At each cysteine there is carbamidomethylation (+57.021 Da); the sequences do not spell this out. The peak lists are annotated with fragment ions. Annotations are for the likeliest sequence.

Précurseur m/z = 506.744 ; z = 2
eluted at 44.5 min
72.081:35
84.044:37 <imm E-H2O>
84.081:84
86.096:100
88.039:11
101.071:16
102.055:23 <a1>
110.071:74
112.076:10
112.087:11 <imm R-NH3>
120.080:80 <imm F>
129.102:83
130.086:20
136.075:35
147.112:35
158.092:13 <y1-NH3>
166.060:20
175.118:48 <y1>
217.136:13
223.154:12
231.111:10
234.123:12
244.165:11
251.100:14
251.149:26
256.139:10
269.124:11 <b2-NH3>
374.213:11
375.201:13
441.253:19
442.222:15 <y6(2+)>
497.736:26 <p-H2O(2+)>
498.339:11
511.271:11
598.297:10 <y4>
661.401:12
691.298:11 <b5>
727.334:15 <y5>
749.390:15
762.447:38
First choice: EREEFFR - firm, 99%
Modified residues: none
Molecular formula: C45H65N13O14
Monoisotopic mass: 1011.4774 Da
Share of listed intensity explained: 28%
Measured neutral mass: 1011.473 Da

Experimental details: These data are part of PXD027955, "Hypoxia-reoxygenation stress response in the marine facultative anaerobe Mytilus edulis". The sample material stems from Mytilus edulis. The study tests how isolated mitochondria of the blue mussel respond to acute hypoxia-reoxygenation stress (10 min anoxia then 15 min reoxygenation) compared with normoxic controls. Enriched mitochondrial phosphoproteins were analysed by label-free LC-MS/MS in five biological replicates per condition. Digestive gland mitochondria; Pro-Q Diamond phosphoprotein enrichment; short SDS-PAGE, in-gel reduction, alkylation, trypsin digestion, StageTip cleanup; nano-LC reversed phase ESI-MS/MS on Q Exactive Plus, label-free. Conditions of this sample: material: digestive gland mitochondria; extract: phosphoprotein enrichment; treatment: normoxic control. The digesting enzyme was trypsin.